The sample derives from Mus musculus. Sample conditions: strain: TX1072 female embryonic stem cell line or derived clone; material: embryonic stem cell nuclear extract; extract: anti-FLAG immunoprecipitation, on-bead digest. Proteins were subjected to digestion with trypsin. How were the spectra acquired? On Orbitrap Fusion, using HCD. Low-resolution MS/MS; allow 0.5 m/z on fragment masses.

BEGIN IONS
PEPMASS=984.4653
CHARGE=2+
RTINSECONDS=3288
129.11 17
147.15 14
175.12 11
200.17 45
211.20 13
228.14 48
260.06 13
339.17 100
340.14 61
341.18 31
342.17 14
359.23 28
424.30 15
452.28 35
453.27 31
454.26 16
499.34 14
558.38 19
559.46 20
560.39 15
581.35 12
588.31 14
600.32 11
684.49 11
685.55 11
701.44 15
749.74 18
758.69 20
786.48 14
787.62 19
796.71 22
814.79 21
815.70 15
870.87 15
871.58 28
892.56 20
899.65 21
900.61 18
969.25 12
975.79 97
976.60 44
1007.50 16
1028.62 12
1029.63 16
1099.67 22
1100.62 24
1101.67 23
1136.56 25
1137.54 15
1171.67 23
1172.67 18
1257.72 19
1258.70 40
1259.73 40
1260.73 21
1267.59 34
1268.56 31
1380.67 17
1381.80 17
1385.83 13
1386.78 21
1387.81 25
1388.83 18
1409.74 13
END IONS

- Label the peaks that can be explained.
  129.11: y(1)-H2O
147.15: y(1)
200.17: a(2)
211.20: b(2)-NH3
228.14: b(2)
359.23: b(3)
499.34: y(4)
588.31: b(5)
600.32: y(5)
684.49: b(6)-NH3
701.44: b(6)
870.87: y(14)++
892.56: y(7)
975.79: precursor-H2O++
1007.50: y(8)
1136.56: y(9)
1137.54: y(9) iso1
1267.59: y(10)
1268.56: y(10) iso1
1380.67: y(11)
1381.80: y(11) iso1

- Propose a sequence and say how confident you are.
  #1 NLMQTLMEDYETHKSK - 0.99

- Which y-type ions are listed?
  y1, y4, y5, y7, y8, y9, y10, y11 and y14.

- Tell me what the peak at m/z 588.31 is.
  m/z 588.31 is due to b(5), that is, the first 5 residues (NLMQT), charge 1+.